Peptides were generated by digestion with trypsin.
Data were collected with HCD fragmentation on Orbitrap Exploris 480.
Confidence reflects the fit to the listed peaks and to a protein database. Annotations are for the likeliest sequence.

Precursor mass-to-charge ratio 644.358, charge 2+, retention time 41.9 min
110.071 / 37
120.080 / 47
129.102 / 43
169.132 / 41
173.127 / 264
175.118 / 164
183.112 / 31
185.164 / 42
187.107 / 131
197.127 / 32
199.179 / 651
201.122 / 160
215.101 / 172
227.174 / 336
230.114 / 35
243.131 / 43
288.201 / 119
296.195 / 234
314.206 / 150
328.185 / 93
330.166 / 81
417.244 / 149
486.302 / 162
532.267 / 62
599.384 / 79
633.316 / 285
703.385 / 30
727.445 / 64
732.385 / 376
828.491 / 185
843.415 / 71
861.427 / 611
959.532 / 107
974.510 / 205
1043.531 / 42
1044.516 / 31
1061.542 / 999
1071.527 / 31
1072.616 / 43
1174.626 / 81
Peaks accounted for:
175.118	y1+ +R
288.201	y2+ +L
417.244	y3+ +E
532.267	y4+ +D
633.316	y5+ +T
732.385	y6+ +V
861.427	y7+ +E
974.510	y8+ +I
1061.542	y9+ +S
1174.626	y10+ +L
227.174	b2+ +LL
314.206	b3+ +S
843.415	y7-H2O+
1043.531	y9-H2O+
1044.516	y9-NH3+
296.195	b3-H2O+
199.179	a2+
173.127	int(LS-CO)
183.112	int(LS-H2O)
201.122	int(LS)
243.131	int(IE)
330.166	int(SIE)
Putative peptide: LLSIEVTDELR
Reliability: high
Mods: none; Chemical formula: C56H98N14O20; Calculated monoisotopic mass: 1286.7082 Da; Intensity explained: 79%; Bonds covered: 10 of 10; Measured neutral mass: 1286.701 Da; Residues the ladder does not order: none